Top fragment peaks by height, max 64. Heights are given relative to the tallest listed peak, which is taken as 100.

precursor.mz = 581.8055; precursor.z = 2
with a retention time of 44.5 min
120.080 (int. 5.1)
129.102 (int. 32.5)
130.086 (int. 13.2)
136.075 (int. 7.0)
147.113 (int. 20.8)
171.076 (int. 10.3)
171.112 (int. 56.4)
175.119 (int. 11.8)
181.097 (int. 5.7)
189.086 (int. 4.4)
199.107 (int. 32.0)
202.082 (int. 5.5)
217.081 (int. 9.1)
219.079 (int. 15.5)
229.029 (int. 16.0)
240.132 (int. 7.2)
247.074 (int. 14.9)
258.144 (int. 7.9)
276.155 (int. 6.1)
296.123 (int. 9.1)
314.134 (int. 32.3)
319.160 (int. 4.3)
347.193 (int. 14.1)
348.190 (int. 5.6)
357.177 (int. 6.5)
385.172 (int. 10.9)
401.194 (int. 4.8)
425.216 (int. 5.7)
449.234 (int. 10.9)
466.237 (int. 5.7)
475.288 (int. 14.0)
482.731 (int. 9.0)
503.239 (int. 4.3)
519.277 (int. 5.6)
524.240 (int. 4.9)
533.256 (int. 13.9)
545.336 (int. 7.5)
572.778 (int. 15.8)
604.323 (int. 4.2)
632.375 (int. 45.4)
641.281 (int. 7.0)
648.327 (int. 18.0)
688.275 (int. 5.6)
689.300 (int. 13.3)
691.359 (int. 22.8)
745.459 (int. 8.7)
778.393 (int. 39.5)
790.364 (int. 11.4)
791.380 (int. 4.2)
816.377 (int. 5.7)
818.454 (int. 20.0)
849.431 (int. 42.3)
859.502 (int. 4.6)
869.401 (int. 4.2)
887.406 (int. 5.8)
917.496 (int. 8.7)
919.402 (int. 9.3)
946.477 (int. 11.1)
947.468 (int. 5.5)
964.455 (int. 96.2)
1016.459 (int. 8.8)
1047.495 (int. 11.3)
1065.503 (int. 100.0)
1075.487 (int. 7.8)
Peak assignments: y(1) at 175.119; y(5) at 545.336; y(6) at 632.375; y(7) at 745.459; y(8) at 859.502; b(2) at 217.081; b(7)-NH3 at 688.275; a(2) at 189.086
Candidate: ESSNISSVALR (high)
Formula: C47H83N15O19 | Calculated monoisotopic mass: 1161.5990 Da | Matched intensity: 10% | Cleavages seen: 6 of 10 | Measured neutral mass: 1161.596 Da

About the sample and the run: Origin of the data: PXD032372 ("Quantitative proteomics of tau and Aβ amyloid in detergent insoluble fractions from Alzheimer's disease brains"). Sample source (organism): Homo sapiens. Digestion was done with trypsin. How were the spectra acquired? On Orbitrap Eclipse, using HCD.